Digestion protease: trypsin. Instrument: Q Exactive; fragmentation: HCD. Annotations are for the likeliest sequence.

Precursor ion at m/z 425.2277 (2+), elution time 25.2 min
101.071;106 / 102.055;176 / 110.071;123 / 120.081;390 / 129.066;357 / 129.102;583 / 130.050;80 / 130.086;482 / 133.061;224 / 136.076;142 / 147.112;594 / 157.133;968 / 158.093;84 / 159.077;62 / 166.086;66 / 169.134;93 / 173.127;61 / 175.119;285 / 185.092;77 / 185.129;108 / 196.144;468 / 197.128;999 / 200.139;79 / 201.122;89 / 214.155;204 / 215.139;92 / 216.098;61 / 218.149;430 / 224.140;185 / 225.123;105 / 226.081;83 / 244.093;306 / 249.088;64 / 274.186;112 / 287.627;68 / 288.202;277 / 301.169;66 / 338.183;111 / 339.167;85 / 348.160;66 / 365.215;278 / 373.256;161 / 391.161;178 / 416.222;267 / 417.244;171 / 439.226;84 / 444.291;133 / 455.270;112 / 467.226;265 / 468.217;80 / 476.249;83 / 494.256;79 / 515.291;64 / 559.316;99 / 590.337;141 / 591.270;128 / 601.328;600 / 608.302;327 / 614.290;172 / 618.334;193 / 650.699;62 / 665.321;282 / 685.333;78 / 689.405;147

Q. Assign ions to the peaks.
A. a(1) at 101.071; immonium E at 102.055; immonium F at 120.081; y(1)-H2O at 129.102; y(1)-NH3 at 130.086; y(1) at 147.112; y(2)-H2O at 200.139; y(2)-NH3 at 201.122; a(2) at 214.155; y(2) at 218.149; b(2)-H2O at 224.140; b(2)-NH3 at 225.123; b(3)-H2O at 338.183; b(3)-NH3 at 339.167; y(3) at 365.215; int. NEF at 391.161; p-H2O^2+ at 416.222; b(4)-H2O at 467.226; y(4)-H2O at 476.249; y(4) at 494.256; y(5)-NH3 at 591.270; y(5) at 608.302; b(5)-H2O at 614.290; b(6)-H2O at 685.333

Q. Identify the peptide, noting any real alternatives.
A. {"QINEFAK": "high"}

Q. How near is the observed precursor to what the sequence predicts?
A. The calculated m/z comes out at 425.2269, for an error of +1.9 ppm.